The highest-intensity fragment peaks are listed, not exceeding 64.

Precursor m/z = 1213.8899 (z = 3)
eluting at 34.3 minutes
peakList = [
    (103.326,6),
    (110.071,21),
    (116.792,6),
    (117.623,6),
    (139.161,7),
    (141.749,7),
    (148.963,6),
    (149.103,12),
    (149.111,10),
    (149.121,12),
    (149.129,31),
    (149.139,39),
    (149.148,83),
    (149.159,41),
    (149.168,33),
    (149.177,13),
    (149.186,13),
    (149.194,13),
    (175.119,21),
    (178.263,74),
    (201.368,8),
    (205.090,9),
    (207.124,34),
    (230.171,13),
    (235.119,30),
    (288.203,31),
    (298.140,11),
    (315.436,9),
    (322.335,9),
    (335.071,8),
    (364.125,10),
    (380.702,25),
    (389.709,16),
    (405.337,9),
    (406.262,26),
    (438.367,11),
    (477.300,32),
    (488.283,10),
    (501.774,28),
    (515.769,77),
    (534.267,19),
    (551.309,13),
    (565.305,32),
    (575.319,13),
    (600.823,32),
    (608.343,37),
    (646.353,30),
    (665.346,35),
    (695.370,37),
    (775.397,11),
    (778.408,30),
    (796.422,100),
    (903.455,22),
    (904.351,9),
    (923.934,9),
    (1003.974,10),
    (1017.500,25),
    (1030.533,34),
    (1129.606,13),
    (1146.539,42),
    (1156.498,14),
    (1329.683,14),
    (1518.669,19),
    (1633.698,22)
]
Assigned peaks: [(175.119, "y1"), (288.203, "y2"), (488.283, "y4"), (575.319, "y5"), (646.353, "y6"), (775.397, "y7"), (903.455, "y9"), (1017.500, "y10"), (1146.539, "y11"), (1518.669, "y14"), (1633.698, "y15"), (406.262, "b1"), (477.300, "b2"), (608.343, "b3"), (695.370, "b4"), (796.422, "b5"), (1030.533, "b7"), (515.769, "b7++"), (1129.606, "b8"), (565.305, "b8++"), (600.823, "b9++"), (1329.683, "b10"), (665.346, "b10++"), (1003.974, "b16++"), (778.408, "b5-H2O"), (207.124, "internal PH-CO"), (235.119, "internal PH"), (298.140, "internal AEP"), (534.267, "internal PHVAE"), (110.071, "immonium H")]
Assignment: (tmtpro)-TAMSTPHVAEPAENEHDEQDENGAEASAELR
Chance of being right: 99%
Modifications: a TMTpro tag on the N-terminus | Elemental formula: C142[13C]7H232N42[15N]2O60S | Monoisotopic mass: 3638.6352 Da | Precursor error: +3.5 ppm | Intensity explained: 59% | Bonds covered: 20 of 30 | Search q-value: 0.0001 | Species: Mus musculus | Residues the ladder does not order: P6-H7, P11-H16, E18-D20, G23-A24, A28-E29

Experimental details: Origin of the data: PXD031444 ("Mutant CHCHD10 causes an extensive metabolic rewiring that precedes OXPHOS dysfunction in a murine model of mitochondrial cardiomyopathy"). Taxonomy: Mus musculus. Sample details: material: heart. Proteins were digested with trypsin. For these measurements the instrument was Orbitrap Fusion Lumos and fragmentation was done by HCD.